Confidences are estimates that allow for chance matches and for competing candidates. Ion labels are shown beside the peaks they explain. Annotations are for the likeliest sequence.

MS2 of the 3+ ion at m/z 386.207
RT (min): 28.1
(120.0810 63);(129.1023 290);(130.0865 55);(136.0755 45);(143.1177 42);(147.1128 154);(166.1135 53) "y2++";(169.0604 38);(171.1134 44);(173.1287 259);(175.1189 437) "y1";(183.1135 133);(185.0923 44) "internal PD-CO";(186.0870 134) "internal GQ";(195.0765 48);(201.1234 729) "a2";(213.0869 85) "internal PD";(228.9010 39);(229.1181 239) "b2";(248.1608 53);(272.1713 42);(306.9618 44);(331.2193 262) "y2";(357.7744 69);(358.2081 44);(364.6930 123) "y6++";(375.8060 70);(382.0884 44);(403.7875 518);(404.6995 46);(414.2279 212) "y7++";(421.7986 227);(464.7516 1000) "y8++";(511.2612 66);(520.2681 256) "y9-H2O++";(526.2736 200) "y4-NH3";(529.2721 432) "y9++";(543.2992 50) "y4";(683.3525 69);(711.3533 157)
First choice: VETVGQPDRR 99%
Elemental formula: C47H81N17O17
Calculated monoisotopic mass: 1155.5996 Da
Bond coverage: 7 of 9
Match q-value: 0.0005
From protein: Cytokine receptor-like factor 3 (CRLF3, Q8IUI8)
Location: 321-330
Species: Homo sapiens
Measured neutral mass: 1155.599 Da
Residues whose order the peaks leave open: G5-Q6, P7-D8

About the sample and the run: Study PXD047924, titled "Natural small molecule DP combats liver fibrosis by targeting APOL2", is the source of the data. organism=Homo sapiens. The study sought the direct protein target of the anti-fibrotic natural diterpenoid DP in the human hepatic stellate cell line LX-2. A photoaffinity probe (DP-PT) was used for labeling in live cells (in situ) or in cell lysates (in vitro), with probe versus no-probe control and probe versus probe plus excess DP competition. Sample details: strain: LX-2; material: hepatic stellate cell lysate (in vitro labeling); comparison: 10 µM DP-PT probe versus no-probe control. The proteins had been digested by trypsin. The fragmentation method was HCD, and the measurements were made on Q Exactive.